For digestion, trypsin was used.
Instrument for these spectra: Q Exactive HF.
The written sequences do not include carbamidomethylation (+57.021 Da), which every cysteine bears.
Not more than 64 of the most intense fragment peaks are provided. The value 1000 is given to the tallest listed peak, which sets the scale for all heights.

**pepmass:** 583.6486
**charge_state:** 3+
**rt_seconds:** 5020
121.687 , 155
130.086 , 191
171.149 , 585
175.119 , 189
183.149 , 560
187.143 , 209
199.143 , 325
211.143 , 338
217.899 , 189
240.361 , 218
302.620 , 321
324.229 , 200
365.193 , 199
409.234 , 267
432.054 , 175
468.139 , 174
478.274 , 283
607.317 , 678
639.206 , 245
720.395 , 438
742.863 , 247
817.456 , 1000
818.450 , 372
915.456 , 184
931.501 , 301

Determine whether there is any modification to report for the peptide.
Yes. On the peptide: oxidation to kynurenine on W14.

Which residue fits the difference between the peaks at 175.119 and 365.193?
Spacing 190.074 -> tryptophan (W) with oxidation to kynurenine, residue mass 190.074.

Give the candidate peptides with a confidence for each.
VVNSASFLNPLELW(+3.99)R
Chance of being right: 0.90

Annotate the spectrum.
a2 171.15 | y1 175.12 | int PL-CO 183.15 | b2 199.14 | int PL 211.14 | y2 365.19 | y6^2 409.23 | y3 478.27 | y4 607.32 | y5 720.40 | y6 817.46 | b8 818.45 | b9-NH3 915.46 | y7 931.50

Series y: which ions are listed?
y1, y2, y3, y4, y5, y6 and y7.

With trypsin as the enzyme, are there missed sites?
None.

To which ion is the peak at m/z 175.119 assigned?
m/z 175.119 is assigned as y1, that is, the last residue (R), charge 1+.

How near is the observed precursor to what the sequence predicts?
We calculate m/z 583.6492, so the error is -1.0 ppm.